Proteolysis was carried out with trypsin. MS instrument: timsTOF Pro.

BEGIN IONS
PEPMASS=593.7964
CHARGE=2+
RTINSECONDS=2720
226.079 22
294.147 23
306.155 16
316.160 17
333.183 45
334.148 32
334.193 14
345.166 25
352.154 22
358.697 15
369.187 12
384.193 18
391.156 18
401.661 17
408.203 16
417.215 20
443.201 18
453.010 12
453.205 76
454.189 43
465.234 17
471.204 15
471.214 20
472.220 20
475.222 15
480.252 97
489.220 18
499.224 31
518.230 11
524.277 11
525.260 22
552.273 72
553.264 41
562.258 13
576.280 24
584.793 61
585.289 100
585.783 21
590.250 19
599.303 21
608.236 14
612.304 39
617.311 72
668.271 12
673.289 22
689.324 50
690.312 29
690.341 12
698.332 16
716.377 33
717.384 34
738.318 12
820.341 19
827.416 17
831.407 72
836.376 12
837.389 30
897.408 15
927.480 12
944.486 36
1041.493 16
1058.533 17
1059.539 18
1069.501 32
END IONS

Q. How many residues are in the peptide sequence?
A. Number of residues: 9.

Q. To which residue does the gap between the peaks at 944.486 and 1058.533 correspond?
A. gap=114.047; residue=asparagine (N); residue mass=114.043

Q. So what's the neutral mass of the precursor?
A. 1185.578 Da [(m/z − 1.00728) × 2].

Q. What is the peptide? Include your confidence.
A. QNLDVHFWK, 99%

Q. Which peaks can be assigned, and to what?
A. 333.183 y2; 480.252 y3; 617.311 y4; 716.377 y5; 358.697 y5++; 831.407 y6; 944.486 y7; 1058.533 y8; 471.214 b4; 316.160 y2-NH3; 599.303 y4-H2O; 927.480 y7-NH3; 1041.493 y8-NH3; 226.079 b2-NH3; 453.205 b4-H2O; 454.189 b4-NH3; 552.273 b5-H2O; 553.264 b5-NH3; 689.324 b6-H2O; 690.312 b6-NH3; 345.166 b6-H2O++; 837.389 b7-NH3; 584.793 p-H2O++; 585.289 p-NH3++; 306.155 int(FW-CO); 334.148 int(FW); 499.224 int(DVHF); 1059.539 y8 iso1

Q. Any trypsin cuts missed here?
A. There are none.

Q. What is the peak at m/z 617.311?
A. m/z: 617.311 | Ion: y4 | Description: the last 4 residues (HFWK), charge 1+

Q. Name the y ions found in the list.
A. y2, y3, y4, y5, y6, y7 and y8.

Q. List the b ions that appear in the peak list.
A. b4.